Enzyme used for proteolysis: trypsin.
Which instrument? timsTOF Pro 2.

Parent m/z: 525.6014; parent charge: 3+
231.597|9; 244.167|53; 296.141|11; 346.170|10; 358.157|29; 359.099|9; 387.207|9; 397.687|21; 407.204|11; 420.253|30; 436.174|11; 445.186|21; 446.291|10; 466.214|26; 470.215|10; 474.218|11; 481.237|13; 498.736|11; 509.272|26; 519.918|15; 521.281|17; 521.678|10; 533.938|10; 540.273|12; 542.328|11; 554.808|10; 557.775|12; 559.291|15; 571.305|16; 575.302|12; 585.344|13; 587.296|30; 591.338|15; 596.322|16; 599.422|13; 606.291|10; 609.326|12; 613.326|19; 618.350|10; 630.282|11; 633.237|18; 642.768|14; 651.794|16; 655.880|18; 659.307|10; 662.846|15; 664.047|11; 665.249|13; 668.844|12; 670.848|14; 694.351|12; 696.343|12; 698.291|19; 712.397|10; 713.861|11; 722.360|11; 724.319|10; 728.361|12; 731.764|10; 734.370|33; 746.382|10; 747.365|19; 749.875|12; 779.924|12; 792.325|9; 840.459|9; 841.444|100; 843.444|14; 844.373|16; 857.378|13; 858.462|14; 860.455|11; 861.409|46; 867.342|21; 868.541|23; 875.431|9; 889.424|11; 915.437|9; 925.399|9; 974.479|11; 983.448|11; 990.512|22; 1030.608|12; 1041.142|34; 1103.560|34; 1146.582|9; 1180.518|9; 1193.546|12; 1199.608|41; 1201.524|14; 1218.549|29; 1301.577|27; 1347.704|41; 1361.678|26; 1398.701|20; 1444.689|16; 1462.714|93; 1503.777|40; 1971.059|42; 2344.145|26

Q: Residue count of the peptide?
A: The peptide has 13 residues.

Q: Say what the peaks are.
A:
y2 +PK	244.17
y4 +DD	474.22
y5 +L	587.30
y6 +F	734.37
y8 +KQ	990.51
y10 2+ +IN	609.33
b3 +LDE	358.16
b7	841.44
y12-NH3	1444.69
y12-H2O 2+	722.36
b6-NH3	696.34
b10-NH3	1199.61

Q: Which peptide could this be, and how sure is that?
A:
- LDEINKQFLDDPK, good

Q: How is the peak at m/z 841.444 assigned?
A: For m/z 841.444, the assignment is b7: the first 7 residues (LDEINKQ), charge 1+.

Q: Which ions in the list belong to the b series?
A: b3 and b7.